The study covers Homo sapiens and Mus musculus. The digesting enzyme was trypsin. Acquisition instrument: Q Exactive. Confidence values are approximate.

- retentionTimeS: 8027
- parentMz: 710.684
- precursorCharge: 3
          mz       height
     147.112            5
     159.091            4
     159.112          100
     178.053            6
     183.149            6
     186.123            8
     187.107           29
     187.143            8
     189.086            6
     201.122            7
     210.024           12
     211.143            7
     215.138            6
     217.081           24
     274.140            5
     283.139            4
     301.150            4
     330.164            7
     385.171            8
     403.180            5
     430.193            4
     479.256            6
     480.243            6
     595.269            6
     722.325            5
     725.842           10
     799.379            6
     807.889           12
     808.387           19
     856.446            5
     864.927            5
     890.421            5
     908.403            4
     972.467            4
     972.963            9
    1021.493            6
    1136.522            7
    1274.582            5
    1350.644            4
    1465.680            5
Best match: SVSELPIMHQDWLNGKEF, strong, 90%
Modifications: none
Cleavages seen: 5 of 17
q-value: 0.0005
Neutral mass: 2129.030 Da
Identified fragments:
480.24: y4
807.89: y13++
972.47: y16++ +SEL
187.11: b2 +SV
274.14: b3 +S
403.18: b4 +E
799.38: y13-NH3++
385.17: b4-H2O
159.11: a2
183.15: int(LP-CO)
186.12: int(GK)
189.09: int(SE-CO)
211.14: int(LP)
217.08: int(SE)
330.16: int(SEL)
722.33: int(PIMHQD)
159.09: Imm-W
808.39: y13++ 13C
972.96: y16++ 13C